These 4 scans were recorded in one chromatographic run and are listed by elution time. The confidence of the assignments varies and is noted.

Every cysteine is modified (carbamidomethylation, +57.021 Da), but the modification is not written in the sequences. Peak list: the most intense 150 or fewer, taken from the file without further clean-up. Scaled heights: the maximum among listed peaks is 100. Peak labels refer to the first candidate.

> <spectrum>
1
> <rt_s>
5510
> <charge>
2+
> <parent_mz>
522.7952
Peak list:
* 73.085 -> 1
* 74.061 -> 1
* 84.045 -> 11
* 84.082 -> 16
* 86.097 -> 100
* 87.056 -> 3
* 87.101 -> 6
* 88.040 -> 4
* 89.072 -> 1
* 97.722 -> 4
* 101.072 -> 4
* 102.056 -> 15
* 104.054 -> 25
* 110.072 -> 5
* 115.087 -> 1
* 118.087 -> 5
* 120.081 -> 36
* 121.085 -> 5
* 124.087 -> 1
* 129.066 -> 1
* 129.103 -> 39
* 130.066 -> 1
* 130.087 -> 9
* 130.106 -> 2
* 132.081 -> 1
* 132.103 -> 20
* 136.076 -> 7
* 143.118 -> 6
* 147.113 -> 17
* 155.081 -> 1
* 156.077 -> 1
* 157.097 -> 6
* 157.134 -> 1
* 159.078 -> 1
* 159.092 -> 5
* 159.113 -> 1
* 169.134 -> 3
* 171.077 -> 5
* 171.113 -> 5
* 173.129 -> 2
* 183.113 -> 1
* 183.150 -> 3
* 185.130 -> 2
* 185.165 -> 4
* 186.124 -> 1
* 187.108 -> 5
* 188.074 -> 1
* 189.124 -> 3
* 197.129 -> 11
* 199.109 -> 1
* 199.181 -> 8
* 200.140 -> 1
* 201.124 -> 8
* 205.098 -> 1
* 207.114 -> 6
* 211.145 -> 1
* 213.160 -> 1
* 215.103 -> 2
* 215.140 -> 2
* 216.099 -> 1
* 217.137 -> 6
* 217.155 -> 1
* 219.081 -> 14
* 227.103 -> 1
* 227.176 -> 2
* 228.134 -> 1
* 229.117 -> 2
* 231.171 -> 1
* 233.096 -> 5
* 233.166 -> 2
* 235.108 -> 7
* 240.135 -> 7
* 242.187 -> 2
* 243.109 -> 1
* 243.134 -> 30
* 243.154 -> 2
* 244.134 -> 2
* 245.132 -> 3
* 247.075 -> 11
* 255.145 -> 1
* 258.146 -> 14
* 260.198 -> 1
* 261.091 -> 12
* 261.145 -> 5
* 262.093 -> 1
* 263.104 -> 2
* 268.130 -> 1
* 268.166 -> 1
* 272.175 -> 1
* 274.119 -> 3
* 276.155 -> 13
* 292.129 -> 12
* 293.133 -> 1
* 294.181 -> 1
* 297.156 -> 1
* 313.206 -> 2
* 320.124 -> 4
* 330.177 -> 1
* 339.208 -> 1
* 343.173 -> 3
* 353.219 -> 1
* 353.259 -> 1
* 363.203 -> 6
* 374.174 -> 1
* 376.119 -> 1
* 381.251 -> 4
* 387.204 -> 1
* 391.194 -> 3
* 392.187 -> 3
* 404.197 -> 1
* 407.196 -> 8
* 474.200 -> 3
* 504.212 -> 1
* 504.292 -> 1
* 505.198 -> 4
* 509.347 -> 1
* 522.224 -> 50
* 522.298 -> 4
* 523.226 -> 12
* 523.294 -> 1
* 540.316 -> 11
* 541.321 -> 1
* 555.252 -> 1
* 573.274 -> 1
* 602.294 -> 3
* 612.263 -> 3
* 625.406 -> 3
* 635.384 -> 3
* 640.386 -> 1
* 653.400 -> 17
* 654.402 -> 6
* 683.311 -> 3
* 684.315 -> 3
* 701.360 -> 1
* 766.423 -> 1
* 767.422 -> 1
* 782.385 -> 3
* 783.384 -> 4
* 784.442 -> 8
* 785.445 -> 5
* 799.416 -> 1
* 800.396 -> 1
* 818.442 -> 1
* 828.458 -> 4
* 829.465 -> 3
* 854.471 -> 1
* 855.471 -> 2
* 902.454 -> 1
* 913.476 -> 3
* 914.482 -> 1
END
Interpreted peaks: 132.103 y1 | 261.145 y2 | 392.187 y3 | 330.177 b4 | 540.316 b6 | 653.400 b7 | 784.442 b8 | 243.134 y2-H2O | 374.174 y3-H2O | 255.145 b3-H2O | 635.384 b7-H2O | 625.406 a7 | 268.166 internal GPI | 381.251 internal GPIL | 84.045 imm E-H2O | 84.082 imm K-NH3 | 86.097 imm L/I | 102.056 imm E | 104.054 imm M | 87.101 imm L/I 13C | 541.321 b6 13C | 654.402 b7 13C | 785.445 b8 13C
ID: SGKGPILMEL (about even, 55%)

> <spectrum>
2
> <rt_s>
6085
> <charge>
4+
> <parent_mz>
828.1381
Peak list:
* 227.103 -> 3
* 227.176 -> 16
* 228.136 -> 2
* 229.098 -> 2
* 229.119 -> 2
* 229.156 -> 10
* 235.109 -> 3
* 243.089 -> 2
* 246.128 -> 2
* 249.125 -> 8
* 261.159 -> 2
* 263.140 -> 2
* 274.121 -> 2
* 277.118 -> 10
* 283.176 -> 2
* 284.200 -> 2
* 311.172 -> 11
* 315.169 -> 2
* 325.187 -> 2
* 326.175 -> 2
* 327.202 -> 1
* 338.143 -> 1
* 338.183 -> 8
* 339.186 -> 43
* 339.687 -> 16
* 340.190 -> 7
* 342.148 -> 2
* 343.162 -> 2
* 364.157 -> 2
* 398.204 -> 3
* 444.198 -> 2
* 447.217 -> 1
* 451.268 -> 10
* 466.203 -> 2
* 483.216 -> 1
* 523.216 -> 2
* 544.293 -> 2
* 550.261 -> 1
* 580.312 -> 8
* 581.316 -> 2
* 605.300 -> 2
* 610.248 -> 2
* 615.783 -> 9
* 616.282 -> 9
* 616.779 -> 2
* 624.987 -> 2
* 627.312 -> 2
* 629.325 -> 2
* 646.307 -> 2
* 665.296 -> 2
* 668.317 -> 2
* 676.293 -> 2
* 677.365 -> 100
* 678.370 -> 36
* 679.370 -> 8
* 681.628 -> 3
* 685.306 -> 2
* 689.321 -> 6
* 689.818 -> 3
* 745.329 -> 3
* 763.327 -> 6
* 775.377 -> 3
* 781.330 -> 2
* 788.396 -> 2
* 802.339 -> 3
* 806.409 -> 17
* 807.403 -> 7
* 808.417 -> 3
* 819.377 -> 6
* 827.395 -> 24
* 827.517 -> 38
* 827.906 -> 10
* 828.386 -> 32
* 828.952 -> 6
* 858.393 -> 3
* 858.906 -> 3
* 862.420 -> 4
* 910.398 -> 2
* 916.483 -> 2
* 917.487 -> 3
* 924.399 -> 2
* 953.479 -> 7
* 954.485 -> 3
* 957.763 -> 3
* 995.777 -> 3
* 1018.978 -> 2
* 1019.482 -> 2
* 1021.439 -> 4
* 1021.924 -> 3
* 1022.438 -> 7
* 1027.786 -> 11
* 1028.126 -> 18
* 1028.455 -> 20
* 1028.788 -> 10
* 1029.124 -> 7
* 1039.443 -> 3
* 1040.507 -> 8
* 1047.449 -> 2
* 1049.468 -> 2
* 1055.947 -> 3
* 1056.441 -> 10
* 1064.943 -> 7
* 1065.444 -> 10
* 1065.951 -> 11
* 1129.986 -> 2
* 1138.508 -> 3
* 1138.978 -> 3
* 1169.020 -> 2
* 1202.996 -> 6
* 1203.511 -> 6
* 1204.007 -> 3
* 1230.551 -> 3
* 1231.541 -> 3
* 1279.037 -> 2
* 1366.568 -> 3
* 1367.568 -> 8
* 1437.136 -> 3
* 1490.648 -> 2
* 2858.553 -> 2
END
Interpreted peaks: 338.183 y2 | 451.268 y3 | 580.312 y4 | 677.365 y5 | 339.186 y5^2+ | 806.409 y6 | 953.479 y7 | 1040.507 y8 | 1490.648 y12 | 858.393 y14^2+ | 1018.978 y17^2+ | 924.399 y23^3+ | 1027.786 y26^3+ | 227.176 b2 | 788.396 y6-H2O | 1138.508 y9-NH3 | 1169.020 b21-H2O^2+ | 227.103 internal EP | 235.109 internal SF | 249.125 internal FE-CO | 277.118 internal FE | 283.176 internal PKG | 311.172 internal PNV | 325.187 internal LPN | 340.190 internal PEL | 398.204 internal PNVS | 676.293 internal PKGDYD | 339.687 y5^2+ 13C | 581.316 y4 13C | 678.370 y5 13C | 679.370 y5 13C2 | 954.485 y7 13C | 1019.482 y17^2+ 13C | 1028.126 y26^3+ 13C | 1028.455 y26^3+ 13C2 | 1028.788 y26^3+ 13C3
ID: LLPNVSKDCEDSSFPKGDYDSFEPELYR via the M+2 peak (about even, 55%) or LLPN[Deamidated]VSKDCEDSSFPKGDYDSFEPELYR via the M+1 peak (less likely, 35%)
A deamidated peptide is hard to tell from a heavier isotope of the unmodified one.
Protein's organism: Nematostella vectensis

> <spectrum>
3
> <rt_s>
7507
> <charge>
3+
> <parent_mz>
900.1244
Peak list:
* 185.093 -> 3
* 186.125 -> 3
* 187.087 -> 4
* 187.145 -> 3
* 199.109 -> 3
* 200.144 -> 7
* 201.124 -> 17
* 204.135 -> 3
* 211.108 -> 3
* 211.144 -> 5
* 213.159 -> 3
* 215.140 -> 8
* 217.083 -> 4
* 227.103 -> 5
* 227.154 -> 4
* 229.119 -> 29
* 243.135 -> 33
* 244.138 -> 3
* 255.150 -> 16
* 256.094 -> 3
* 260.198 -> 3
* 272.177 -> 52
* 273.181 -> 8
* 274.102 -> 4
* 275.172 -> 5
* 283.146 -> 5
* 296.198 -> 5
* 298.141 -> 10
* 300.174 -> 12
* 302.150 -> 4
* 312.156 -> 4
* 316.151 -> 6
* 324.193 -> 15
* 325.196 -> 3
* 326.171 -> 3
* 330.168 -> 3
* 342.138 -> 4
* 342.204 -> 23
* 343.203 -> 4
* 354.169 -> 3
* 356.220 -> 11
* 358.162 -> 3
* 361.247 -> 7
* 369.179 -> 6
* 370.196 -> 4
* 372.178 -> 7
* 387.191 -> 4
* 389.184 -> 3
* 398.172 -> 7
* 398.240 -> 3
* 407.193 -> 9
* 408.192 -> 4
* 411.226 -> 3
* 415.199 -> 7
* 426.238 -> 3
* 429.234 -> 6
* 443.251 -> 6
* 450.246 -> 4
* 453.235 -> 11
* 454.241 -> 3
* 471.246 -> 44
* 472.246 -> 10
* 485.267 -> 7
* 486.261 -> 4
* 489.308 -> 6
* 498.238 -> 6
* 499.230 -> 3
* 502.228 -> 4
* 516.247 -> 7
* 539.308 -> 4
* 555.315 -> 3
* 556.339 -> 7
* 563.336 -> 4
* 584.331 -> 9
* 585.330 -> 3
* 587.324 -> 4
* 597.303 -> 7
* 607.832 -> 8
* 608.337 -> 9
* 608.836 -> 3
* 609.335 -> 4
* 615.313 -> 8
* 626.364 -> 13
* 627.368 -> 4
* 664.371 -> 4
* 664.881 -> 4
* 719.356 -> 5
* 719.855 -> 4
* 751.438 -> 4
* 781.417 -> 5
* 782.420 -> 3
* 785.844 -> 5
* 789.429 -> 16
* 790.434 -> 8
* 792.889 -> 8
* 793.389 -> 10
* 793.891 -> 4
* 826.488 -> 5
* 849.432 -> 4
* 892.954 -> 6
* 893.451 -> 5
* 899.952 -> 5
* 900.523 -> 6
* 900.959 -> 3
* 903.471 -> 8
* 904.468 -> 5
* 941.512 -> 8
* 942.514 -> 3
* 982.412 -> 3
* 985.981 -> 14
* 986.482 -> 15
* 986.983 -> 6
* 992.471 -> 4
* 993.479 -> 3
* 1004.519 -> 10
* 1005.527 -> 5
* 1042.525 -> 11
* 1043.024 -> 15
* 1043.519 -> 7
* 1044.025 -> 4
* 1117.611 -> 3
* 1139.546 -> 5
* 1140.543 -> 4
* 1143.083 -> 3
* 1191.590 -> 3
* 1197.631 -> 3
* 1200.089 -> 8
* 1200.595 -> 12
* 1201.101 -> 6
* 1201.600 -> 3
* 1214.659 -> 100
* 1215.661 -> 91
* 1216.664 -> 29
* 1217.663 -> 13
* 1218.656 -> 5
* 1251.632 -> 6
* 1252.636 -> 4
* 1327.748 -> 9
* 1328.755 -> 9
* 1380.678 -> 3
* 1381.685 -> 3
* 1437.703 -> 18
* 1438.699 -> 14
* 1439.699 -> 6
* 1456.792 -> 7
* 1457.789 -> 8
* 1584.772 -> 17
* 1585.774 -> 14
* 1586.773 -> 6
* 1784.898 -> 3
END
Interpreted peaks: 260.198 y2 | 361.247 y3 | 489.308 y4 | 626.364 y5 | 826.488 y7 | 941.512 y8 | 1251.632 y12 | 1380.678 y13 | 1437.703 y14 | 719.356 y14^2+ | 1584.772 y15 | 792.889 y15^2+ | 849.432 y16^2+ | 1784.898 y17 | 892.954 y17^2+ | 985.981 y19^2+ | 1042.525 y20^2+ | 1200.089 y23^2+ | 300.174 b2 | 415.199 b3 | 516.247 b4 | 615.313 b5 | 1191.590 y23-NH3^2+ | 498.238 b4-H2O | 597.303 b5-H2O | 272.177 a2 | 587.324 a5 | 256.094 internal GES-H2O | 274.102 internal GES | 298.141 internal DTV-H2O | 312.156 internal IDT-H2O | 316.151 internal DTV | 330.168 internal IDT | 387.191 internal LGES | 429.234 internal IDTV | 273.181 a2 13C | 627.368 y5 13C | 719.855 y14^2+ 13C | 793.389 y15^2+ 13C | 793.891 y15^2+ 13C2 | 893.451 y17^2+ 13C | 942.514 y8 13C | 986.482 y19^2+ 13C | 986.983 y19^2+ 13C2 | 1043.024 y20^2+ 13C | 1043.519 y20^2+ 13C2 | 1044.025 y20^2+ 13C3 | 1200.595 y23^2+ 13C | 1201.101 y23^2+ 13C2 | 1201.600 y23^2+ 13C3 | 1252.636 y12 13C | 1381.685 y13 13C | 1438.699 y14 13C | 1439.699 y14 13C2 | 1585.774 y15 13C | 1586.773 y15 13C2
ID: WIDTVLGESIFGEN[Ammonia-loss]GGVDTVHQTLK (more likely than not, 70%)

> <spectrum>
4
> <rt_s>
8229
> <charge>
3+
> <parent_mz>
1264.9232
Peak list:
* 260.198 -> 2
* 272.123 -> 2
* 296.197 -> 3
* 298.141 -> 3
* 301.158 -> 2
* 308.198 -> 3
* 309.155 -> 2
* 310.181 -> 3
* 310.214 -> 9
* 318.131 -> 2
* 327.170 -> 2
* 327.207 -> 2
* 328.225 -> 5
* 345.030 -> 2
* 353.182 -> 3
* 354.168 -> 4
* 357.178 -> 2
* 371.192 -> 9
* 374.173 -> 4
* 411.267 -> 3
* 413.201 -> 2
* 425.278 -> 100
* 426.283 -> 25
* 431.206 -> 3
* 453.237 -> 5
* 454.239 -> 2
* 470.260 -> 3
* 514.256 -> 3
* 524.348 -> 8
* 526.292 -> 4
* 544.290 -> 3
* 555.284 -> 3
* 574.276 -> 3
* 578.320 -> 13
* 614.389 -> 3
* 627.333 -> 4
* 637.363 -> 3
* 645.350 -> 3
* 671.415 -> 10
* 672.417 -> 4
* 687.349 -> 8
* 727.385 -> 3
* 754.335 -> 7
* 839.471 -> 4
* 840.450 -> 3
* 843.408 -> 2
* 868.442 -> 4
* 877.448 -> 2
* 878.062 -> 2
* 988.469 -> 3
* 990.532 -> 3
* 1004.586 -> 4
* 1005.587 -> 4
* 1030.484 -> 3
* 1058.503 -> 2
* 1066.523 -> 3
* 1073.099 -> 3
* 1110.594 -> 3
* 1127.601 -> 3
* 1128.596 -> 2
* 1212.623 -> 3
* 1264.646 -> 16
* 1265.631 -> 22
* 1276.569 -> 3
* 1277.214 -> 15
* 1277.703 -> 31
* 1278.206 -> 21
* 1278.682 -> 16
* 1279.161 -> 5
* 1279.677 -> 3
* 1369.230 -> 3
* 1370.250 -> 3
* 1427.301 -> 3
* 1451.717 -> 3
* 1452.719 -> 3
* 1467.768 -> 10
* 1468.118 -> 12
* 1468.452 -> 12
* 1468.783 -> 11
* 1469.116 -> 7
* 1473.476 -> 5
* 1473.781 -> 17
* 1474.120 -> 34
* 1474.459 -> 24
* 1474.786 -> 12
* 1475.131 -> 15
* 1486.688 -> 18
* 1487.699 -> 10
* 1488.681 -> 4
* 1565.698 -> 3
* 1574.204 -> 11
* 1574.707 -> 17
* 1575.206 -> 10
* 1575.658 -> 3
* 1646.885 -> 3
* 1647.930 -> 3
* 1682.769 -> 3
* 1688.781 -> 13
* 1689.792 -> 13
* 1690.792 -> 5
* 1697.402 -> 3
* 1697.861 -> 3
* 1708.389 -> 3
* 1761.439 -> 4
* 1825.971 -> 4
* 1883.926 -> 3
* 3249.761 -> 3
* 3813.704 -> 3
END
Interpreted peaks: 754.335 y6 | 1030.484 y8 | 1276.569 y10 | 1486.688 y12 | 1574.204 y26^2+ | 328.225 b3 | 544.290 b5 | 645.350 b6 | 1565.698 y26-NH3^2+ | 310.214 b3-H2O | 411.267 b4-H2O | 526.292 b5-H2O | 627.333 b6-H2O | 1487.699 y12 13C | 1574.707 y26^2+ 13C | 1575.206 y26^2+ 13C2
ID: LTITDTPGFGDQINNDKCWEPIMDYINSQYDK via the M+1 peak (about even, 60%)

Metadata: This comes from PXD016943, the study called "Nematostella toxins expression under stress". The sample under study is from Nematostella vectensis. The study asks how abiotic stress affects venom (toxin) production in the sea anemone Nematostella vectensis from populations along a latitudinal cline. For proteomics, female polyps from a Massachusetts and a North Carolina population were exposed to a combined stress (heat, salinity, UV) or kept at control conditions, and their proteomes were compared by label-free quantification, with control and stress samples run in pairs and technical triplicates. Recorded for this sample: material: whole polyps (3 females pooled); strain: North Carolina population; treatment: control (20 °C, normal conditions). The enzyme used for digestion was trypsin. The mass spectrometer used was Q Exactive, with HCD as the fragmentation method.